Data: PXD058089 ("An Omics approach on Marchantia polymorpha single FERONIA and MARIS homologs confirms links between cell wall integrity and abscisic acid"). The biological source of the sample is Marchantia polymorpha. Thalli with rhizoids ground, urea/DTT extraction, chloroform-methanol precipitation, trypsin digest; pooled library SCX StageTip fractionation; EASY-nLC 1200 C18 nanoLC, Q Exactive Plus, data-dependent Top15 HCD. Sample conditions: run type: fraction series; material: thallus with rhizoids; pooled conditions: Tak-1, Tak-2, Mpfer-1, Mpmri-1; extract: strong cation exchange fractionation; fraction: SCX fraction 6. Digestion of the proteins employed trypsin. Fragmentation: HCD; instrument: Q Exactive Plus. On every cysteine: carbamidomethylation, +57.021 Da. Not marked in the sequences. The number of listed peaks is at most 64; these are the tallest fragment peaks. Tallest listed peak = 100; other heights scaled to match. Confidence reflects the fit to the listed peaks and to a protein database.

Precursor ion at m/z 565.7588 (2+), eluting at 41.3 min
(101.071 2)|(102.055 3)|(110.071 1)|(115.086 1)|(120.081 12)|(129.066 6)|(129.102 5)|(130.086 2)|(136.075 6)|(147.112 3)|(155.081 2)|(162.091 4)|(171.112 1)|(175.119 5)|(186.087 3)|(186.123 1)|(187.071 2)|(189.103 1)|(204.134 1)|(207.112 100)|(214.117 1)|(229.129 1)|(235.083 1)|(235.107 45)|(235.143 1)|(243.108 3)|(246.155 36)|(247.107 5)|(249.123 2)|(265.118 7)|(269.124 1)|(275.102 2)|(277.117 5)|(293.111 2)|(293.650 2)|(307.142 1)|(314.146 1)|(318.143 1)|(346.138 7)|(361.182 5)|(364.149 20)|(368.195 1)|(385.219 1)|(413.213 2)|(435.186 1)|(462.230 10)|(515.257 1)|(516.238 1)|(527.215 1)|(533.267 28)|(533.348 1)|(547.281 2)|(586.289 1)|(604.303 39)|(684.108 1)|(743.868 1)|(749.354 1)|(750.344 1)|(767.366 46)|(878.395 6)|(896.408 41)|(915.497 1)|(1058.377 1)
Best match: SFEYAATDAR (confidence 99%)
Modifications: none
Monoisotopic mass: 1129.5040 Da
Precursor mass error: -0.8 ppm
Explained intensity: 88%
Bonds covered: 8 of 9
Observed mass: 1129.503 Da
Order taken from the database: S1-F2
Marked peaks:
  175.119 y1
  246.155 y2
  361.182 y3
  462.230 y4
  533.267 y5
  604.303 y6
  767.366 y7
  896.408 y8
  235.107 b2
  364.149 b3
  527.215 b4
  229.129 y2-NH3
  515.257 y5-H2O
  516.238 y5-NH3
  586.289 y6-H2O
  293.650 y6-H2O 2+
  749.354 y7-H2O
  750.344 y7-NH3
  878.395 y8-H2O
  346.138 b3-H2O
  207.112 a2
  187.071 internal DA
  249.123 internal FE-CO
  265.118 internal EY-CO
  275.102 internal EY-H2O
  277.117 internal FE
  293.111 internal EY
  435.186 internal EYAA
  102.055 E immonium
  120.081 F immonium
  136.075 Y immonium